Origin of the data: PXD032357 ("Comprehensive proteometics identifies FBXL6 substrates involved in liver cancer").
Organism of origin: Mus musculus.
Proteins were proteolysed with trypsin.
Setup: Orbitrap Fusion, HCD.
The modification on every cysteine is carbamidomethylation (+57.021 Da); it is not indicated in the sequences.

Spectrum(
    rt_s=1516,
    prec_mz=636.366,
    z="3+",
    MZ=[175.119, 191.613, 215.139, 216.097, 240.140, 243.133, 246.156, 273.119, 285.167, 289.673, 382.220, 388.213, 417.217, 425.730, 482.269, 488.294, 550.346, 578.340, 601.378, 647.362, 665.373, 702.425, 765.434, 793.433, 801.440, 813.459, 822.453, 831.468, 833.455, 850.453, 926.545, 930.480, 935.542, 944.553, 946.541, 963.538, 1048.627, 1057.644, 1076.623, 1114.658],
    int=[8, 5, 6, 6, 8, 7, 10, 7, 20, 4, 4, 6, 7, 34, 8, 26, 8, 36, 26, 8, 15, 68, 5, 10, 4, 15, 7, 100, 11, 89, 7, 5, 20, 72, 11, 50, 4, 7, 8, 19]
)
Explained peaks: 175.119 [y_1], 246.156 [y_2], 488.294 [y_3], 601.378 [y_4], 702.425 [y_5], 831.468 [y_6], 944.553 [y_7], 1057.644 [y_8], 1114.658 [y_9], 285.167 [b_2], 382.220 [b_3], 191.613 [b_3++], 240.140 [b_4++], 578.340 [b_5], 289.673 [b_5++], 665.373 [b_6], 793.433 [b_7], 850.453 [b_8], 425.730 [b_8++], 963.538 [b_9], 482.269 [b_9++], 1076.623 [b_10], 813.459 [y_6-H2O], 926.545 [y_7-H2O], 647.362 [b_6-H2O], 388.213 [b_7-H2O++], 417.217 [b_8-NH3++], 550.346 [a_5], 765.434 [a_7], 822.453 [a_8], 935.542 [a_9], 1048.627 [a_10], 215.139 [int. TL], 216.097 [int. SQ], 243.133 [int. LE], 273.119 [int. SQG]
Peptide: RQPPVSQGLLETLK[GG]AR
Match confidence: confident, 99%
Formula: C82H143N27O25
Calculated monoisotopic mass: 1906.0748 Da
Explained intensity: 96%
Precursor neutral mass: 1906.076 Da